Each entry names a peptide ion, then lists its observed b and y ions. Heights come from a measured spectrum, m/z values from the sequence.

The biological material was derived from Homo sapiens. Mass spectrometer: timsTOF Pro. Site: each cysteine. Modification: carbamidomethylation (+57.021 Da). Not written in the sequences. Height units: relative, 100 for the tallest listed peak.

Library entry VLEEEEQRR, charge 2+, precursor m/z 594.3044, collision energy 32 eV
213.160 41 b2+
331.220 42 y2+
342.202 26 b3+
459.279 100 y3+
471.245 68 b4+
588.321 77 y4+
600.288 37 b5+
717.364 44 y5+
729.330 64 b6+
846.406 47 y6+
857.389 50 b7+
975.449 93 y7+
1088.533 10 y8+

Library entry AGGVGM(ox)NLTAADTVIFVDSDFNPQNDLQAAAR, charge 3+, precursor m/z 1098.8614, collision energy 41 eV
246.156 68 y2+
317.193 67 y3+
388.230 51 y4+
489.213 33 b6+
516.289 50 y5+
542.281 100 y10++
599.302 53 y11++
603.255 17 b7+
629.373 41 y6+
672.836 44 y12++
716.340 27 b8+
744.400 47 y7+
773.866 28 y14++
817.387 34 b9+
858.443 21 y8+
880.914 53 y16++
888.424 25 b10+
954.448 38 y17++
959.461 8 b11+
986.501 17 y9+
1074.488 36 b12+
1083.554 56 y10+
1168.561 37 y21++
1175.536 37 b13+
1197.597 28 y11+
1204.080 22 y22++
1239.598 35 y23++
1274.604 19 b14+
1290.122 31 y24++
1346.664 8 y25++
1387.689 35 b15+
1459.692 29 y13+
1534.757 8 b16+
1633.825 42 b17+
1661.751 7 y15+

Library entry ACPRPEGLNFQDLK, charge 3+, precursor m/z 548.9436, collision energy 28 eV
232.075 41 b2+
260.197 27 y2+
375.224 13 y3+
382.701 37 y6++
439.243 13 y7++
503.282 25 y4+
532.275 4 y9++
580.801 42 y10++
650.351 35 y5+
658.852 17 y11++
707.378 100 y12++
711.324 31 b6+
764.394 32 y6+
768.346 11 b7+
787.393 30 y13++
881.430 5 b8+
934.499 23 y8+
995.473 29 b9+
1160.595 5 y10+

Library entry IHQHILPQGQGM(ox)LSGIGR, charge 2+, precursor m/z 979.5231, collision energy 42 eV
232.140 100 y2+
379.209 82 b3+
516.268 65 b4+
602.362 95 y6+
629.352 70 b5+
742.436 63 b6+
1119.557 89 y11+
1152.627 55 b10+
1216.610 34 y12+
1469.768 13 b13+

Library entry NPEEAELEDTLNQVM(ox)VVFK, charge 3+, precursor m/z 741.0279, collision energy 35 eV
294.181 44 y2+
341.146 38 b3+
393.250 59 y3+
433.744 33 y7++
470.188 66 b4+
490.765 54 y8++
492.318 33 y4+
541.225 23 b5+
639.353 45 y5+
670.268 100 b6+
738.422 67 y6+
776.408 14 y13++
783.352 59 b7+
866.480 35 y7+
876.448 23 y15++
912.395 25 b8+
980.523 45 y8+
1027.422 15 b9+
1093.607 17 y9+
1128.469 6 b10+
1194.655 13 y10+
1241.553 7 b11+
1483.655 27 b13+

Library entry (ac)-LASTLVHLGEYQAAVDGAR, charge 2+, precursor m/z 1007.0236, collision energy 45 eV
303.178 68 y3+
314.171 96 b3+
415.219 85 b4+
418.204 64 y4+
517.273 100 y5+
528.303 73 b5+
588.310 29 y6+
627.371 91 b6+
659.347 51 y7+
764.430 70 b7+
787.406 75 y8+
877.514 73 b8+
934.536 70 b9+
950.469 66 y9+
1063.578 23 b10+
1079.512 10 y10+
1136.533 32 y11+
1249.617 61 y12+
1386.676 10 y13+
1485.745 47 y14+
1496.774 50 b14+

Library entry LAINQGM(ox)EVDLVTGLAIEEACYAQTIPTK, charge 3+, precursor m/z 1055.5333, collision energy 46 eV
248.160 100 y2+
298.213 85 b3+
345.213 87 y3+
458.297 57 y4+
559.345 87 y5+
687.404 51 y6+
758.441 43 y7+
1081.535 24 y9+
1087.509 48 b10+

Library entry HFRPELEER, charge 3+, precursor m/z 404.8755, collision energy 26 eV
221.121 8 b3++
273.648 13 y4++
285.135 12 b2+
304.162 41 y2+
334.169 20 b5++
386.695 13 y6++
390.711 15 b6++
433.204 25 y3+
441.236 18 b3+
455.233 17 b7++
464.746 36 y7++
538.280 100 y8++
538.288 73 b4+
546.288 60 y4+
667.331 14 b5+
675.331 10 y5+
772.384 64 y6+
780.415 12 b6+
909.458 7 b7+

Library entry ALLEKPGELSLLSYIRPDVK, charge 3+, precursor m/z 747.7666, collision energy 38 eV
246.181 22 y2+
298.213 26 b3+
427.255 54 b4+
445.758 83 y7++
458.261 67 y4+
489.274 44 y8++
519.795 50 b10++
545.816 90 y9++
555.350 44 b5+
576.337 46 b11++
602.358 80 y10++
614.362 77 y5+
645.874 55 y11++
652.403 37 b6+
702.417 41 y12++
727.446 47 y6+
795.448 77 y14++
838.467 32 b8+
843.975 100 y15++
890.509 30 y7+
892.519 38 b16++
908.022 35 y16++
951.551 18 b9+
972.544 70 y17++
977.541 93 y8+
998.559 67 b18++
1029.086 36 y18++
1038.583 43 b10+
1048.094 63 b19++
1085.628 11 y19++
1090.625 38 y9+
1151.667 43 b11+
1203.710 8 y10+
1290.742 10 y11+
1403.826 8 y12+

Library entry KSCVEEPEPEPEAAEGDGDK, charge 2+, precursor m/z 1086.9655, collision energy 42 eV
491.210 100 y5+
620.252 14 y6+
733.319 28 b6+
762.326 15 y8+
959.414 54 b8+
988.422 25 y10+

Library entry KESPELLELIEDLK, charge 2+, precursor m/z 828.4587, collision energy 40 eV
258.145 100 b2+
260.197 62 y2+
345.177 53 b3+
375.224 11 y3+
442.230 66 b4+
504.266 83 y4+
571.272 85 b5+
617.350 46 y5+
684.356 39 b6+
730.435 36 y6+
797.440 77 b7+
859.477 50 y7+
926.483 84 b8+
972.561 49 y8+
1039.567 11 b9+
1085.645 70 y9+
1152.651 41 b10+
1396.721 22 b12+
1398.773 47 y12+
1527.815 23 y13+

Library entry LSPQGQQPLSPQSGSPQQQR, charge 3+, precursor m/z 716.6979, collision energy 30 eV
298.176 30 b3+
328.677 46 y5++
426.235 21 b4+
431.236 26 y3+
444.220 34 y8++
483.256 54 b5+
556.776 100 y10++
600.292 75 y11++
611.315 24 b6+
656.347 28 y5+
705.360 51 y13++
739.373 34 b7+
743.379 13 y6+
769.390 31 y14++
800.401 23 y7+
833.419 29 y15++
836.426 30 b8+
887.433 7 y8+
949.510 29 b9+
974.485 23 y18++
1015.492 5 y9+
1036.542 35 b10+
1112.544 6 y10+
1199.576 32 y11+